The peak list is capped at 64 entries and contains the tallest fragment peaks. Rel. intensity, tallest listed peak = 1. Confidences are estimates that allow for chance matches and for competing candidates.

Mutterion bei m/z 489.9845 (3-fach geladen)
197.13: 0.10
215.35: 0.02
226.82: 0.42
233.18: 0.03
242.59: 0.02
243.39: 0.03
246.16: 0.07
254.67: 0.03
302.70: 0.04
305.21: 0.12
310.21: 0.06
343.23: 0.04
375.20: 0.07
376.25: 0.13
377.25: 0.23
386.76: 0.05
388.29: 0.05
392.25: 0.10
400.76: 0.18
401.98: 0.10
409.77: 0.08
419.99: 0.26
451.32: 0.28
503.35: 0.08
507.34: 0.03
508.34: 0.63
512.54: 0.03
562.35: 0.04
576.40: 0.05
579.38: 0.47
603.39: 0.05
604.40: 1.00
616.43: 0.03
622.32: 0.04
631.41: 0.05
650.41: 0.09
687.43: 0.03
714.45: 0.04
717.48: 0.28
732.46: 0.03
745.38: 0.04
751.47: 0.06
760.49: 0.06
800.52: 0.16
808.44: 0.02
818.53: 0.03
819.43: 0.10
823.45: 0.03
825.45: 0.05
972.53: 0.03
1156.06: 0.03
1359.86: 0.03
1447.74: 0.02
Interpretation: [TMTpro]-SVLLTAAGK[TMTpro]
Match confidence: 99%
PTMs: a TMTpro tag on the N-terminus and a TMTpro tag on K9
Elemental formula: C54[13C]14H120N12[15N]4O18
Calculated mass: 1466.9318 Da
Peaks accounted for: y2^2 (254.67), whole tag (305.21), b1 (392.25), y1 (451.32), y2 (508.34), y3-NH3 (562.35), a3 (576.40), y3 (579.38), b3 (604.40), y4 (650.41), b4 (717.48), y5 (751.47), b5-H2O (800.52), b5 (818.53)

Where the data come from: The protein sample was treated with trypsin for digestion. Instrument = Orbitrap Fusion Lumos.